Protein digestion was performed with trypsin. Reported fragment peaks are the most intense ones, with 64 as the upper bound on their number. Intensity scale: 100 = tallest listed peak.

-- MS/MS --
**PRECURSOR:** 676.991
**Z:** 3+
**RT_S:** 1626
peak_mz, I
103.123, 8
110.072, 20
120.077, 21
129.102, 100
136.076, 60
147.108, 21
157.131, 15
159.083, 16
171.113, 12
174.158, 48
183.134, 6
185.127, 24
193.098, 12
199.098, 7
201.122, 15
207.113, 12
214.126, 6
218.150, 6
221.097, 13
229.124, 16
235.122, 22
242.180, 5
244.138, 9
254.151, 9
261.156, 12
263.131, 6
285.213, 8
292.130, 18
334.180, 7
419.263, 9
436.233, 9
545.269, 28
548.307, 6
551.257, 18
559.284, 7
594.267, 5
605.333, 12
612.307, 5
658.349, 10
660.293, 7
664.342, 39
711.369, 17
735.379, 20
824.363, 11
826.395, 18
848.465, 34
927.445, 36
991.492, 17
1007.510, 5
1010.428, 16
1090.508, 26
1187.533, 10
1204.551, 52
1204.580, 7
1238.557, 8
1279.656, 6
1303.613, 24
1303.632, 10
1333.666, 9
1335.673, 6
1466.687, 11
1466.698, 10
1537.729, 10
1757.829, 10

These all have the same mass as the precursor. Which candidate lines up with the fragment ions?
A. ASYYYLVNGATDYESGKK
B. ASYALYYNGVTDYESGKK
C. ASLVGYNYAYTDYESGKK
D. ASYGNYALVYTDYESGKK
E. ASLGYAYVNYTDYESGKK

(E)
b and y ion matches: 5 for A, 5 for B, 7 for C, 6 for D and 10 for E.

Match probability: 99%
Ion assignments: 129.102 [y_1-H2O]; 136.076 [imm(Y)]; 254.151 [b_3-H2O]; 292.130 [internal-GYA]; 419.263 [y_4]; 545.269 [b_6-H2O]; 548.307 [y_5]; 594.267 [y_10-NH3++]; 711.369 [y_6]; 826.395 [y_7]; 927.445 [y_8]; 1090.508 [y_9]; 1187.533 [y_10-NH3]; 1204.551 [y_10]; 1303.613 [y_11]; 1466.687 [y_12]; 1537.729 [y_13]